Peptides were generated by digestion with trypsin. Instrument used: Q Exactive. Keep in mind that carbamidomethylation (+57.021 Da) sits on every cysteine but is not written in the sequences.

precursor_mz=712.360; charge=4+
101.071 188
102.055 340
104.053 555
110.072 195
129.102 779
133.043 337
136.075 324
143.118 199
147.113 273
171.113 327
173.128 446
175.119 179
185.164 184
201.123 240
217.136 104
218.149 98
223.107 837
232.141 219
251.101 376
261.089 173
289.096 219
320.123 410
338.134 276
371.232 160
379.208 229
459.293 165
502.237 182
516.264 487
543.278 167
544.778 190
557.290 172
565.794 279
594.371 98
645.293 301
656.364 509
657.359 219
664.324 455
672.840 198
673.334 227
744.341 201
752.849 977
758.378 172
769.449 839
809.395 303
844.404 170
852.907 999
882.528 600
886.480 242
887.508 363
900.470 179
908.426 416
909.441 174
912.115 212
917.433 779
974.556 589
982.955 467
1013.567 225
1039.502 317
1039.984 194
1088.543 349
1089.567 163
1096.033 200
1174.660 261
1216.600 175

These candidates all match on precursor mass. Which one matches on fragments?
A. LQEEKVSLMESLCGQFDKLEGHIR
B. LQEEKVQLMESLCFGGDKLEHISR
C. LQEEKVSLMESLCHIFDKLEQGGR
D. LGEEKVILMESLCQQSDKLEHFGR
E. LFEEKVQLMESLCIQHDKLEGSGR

D.

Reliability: firm, 99%
Peak labels: {"175.119": "y1", "232.141": "y2", "379.208": "y3", "516.264": "y4", "886.480": "y7", "1088.543": "y9", "544.778": "y9^2+", "1216.600": "y10", "672.840": "y11^2+", "752.849": "y12^2+", "502.237": "y12^3+", "809.395": "y13^2+", "852.907": "y14^2+", "917.433": "y15^2+", "982.955": "y16^2+", "1039.502": "y17^2+", "1096.033": "y18^2+", "171.113": "b2", "557.290": "b5", "656.364": "b6", "769.449": "b7", "882.528": "b8", "1013.567": "b9", "664.324": "y11-NH3^2+", "744.341": "y12-NH3^2+", "844.404": "y14-NH3^2+", "908.426": "y15-H2O^2+", "143.118": "a2", "173.128": "int. SL-CO", "201.123": "int. SL", "261.089": "int. ME", "289.096": "int. CQ", "371.232": "int. KLE", "101.071": "imm Q", "102.055": "imm E", "104.053": "imm M", "110.072": "imm H", "133.043": "imm C(cam)"}